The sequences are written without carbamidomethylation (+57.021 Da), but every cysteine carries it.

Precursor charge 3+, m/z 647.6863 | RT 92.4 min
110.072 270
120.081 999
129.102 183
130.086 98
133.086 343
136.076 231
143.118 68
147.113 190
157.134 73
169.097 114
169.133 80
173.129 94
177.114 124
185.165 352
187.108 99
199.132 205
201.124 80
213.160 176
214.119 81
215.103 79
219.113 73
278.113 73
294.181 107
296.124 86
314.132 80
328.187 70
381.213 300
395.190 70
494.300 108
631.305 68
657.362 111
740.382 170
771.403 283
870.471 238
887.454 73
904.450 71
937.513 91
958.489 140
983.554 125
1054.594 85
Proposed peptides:
* VLDPN(deam)TVFALVNYISFK: 95%
Precursor error: +3.9 ppm
Explained intensity: 73%
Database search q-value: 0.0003
Source protein: Alpha-1-antiproteinase (SERPINA1, P34955)
Location: 197-213
Protein's organism: Bos taurus
Identified fragments: {"Imm-F": 120.081, "y1-H2O+": 129.102, "y1-NH3+": 130.086, "Imm-Y": 136.076, "y1+": 147.113, "internal-TV-CO": 173.129, "a2+": 185.165, "internal-TV": 201.124, "b2+": 213.160, "internal-VN": 214.119, "internal-FA": 219.113, "internal-NY": 278.113, "y2+": 294.181, "internal-PN(deam)T-H2O": 296.124, "internal-PN(deam)T": 314.132, "b3+": 328.187, "y3+": 381.213, "y4+": 494.300, "internal-PN(deam)TVFA": 631.305, "y5+": 657.362, "b7+": 740.382, "y6+": 771.403, "y7+": 870.471, "b8+": 887.454, "b9+": 958.489, "y8+": 983.554, "y9+": 1054.594}

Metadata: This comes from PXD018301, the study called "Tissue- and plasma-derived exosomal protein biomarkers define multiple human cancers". The study covers Homo sapiens and Mus musculus. The study profiles the proteome of exosomes and exomeres from cancer cell lines, tissue explants, plasma and other bodily fluids to find pan-exosome markers and cancer-specific exosomal protein biomarkers. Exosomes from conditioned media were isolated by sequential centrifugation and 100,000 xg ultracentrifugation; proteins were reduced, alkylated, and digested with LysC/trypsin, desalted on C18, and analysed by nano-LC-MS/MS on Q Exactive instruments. Sample details: strain: 4T1 (breast cancer cell line); material: exosomes from cell culture supernatant; extract: sequential ultracentrifugation, tryptic digest. For digestion, trypsin was used. These are HCD spectra.